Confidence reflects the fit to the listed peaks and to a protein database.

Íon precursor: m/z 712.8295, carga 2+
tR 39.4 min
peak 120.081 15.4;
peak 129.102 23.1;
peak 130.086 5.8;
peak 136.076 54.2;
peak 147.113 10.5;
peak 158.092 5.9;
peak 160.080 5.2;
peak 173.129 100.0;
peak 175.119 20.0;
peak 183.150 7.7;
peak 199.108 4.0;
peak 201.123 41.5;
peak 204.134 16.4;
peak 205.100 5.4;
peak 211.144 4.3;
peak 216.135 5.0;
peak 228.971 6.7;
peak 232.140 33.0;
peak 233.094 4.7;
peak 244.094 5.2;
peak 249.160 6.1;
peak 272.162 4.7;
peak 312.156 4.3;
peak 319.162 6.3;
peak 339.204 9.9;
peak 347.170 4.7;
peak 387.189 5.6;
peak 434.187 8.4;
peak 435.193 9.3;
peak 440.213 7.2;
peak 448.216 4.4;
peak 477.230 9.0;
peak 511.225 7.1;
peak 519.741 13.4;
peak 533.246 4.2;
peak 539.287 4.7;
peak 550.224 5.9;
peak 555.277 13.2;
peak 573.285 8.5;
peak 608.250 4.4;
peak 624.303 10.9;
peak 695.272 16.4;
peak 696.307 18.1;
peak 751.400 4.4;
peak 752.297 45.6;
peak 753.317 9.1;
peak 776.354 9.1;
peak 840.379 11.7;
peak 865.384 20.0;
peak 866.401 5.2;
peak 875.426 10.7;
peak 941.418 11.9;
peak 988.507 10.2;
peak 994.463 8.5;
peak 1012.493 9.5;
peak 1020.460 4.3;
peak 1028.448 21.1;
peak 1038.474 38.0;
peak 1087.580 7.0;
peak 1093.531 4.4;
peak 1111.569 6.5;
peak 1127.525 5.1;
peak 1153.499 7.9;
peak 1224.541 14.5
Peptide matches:
1. SIADPTSEFSQDK (confidence 99%)
Mods: none; Chemical formula: C60H93N15O25; Precursor mass error: -1.6 ppm; Share of listed intensity explained: 41%; Backbone bonds with an ion: 8 of 12; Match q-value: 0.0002; Neutral mass: 1423.644 Da; Order not fixed by the main ion series: S1-I2, S7-E8, S10-D12
Peak identities:
peak 120.081 15.4 imm. F;
peak 129.102 23.1 y1-H2O;
peak 130.086 5.8 y1-NH3;
peak 136.076 54.2 none;
peak 147.113 10.5 y1;
peak 158.092 5.9 none;
peak 160.080 5.2 none;
peak 173.129 100.0 a2;
peak 175.119 20.0 none;
peak 183.150 7.7 none;
peak 199.108 4.0 none;
peak 201.123 41.5 b2;
peak 204.134 16.4 none;
peak 205.100 5.4 none;
peak 211.144 4.3 none;
peak 216.135 5.0 none;
peak 228.971 6.7 none;
peak 232.140 33.0 none;
peak 233.094 4.7 none;
peak 244.094 5.2 none;
peak 249.160 6.1 none;
peak 272.162 4.7 b3;
peak 312.156 4.3 none;
peak 319.162 6.3 none;
peak 339.204 9.9 none;
peak 347.170 4.7 none;
peak 387.189 5.6 b4;
peak 434.187 8.4 none;
peak 435.193 9.3 none;
peak 440.213 7.2 none;
peak 448.216 4.4 none;
peak 477.230 9.0 y4;
peak 511.225 7.1 y9-NH3²⁺;
peak 519.741 13.4 y9²⁺;
peak 533.246 4.2 none;
peak 539.287 4.7 none;
peak 550.224 5.9 none;
peak 555.277 13.2 none;
peak 573.285 8.5 none;
peak 608.250 4.4 none;
peak 624.303 10.9 y5;
peak 695.272 16.4 none;
peak 696.307 18.1 none;
peak 751.400 4.4 none;
peak 752.297 45.6 none;
peak 753.317 9.1 none;
peak 776.354 9.1 none;
peak 840.379 11.7 y7;
peak 865.384 20.0 none;
peak 866.401 5.2 none;
peak 875.426 10.7 none;
peak 941.418 11.9 y8;
peak 988.507 10.2 none;
peak 994.463 8.5 none;
peak 1012.493 9.5 none;
peak 1020.460 4.3 y9-H2O;
peak 1028.448 21.1 none;
peak 1038.474 38.0 y9;
peak 1087.580 7.0 none;
peak 1093.531 4.4 none;
peak 1111.569 6.5 none;
peak 1127.525 5.1 none;
peak 1153.499 7.9 y10;
peak 1224.541 14.5 y11

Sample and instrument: Experimental condition: organism: Metallosphaera javensis; material: whole cells; treatment: none (host monoculture). Proteins were proteolysed with trypsin. Acquired on Orbitrap Exploris 480 with HCD.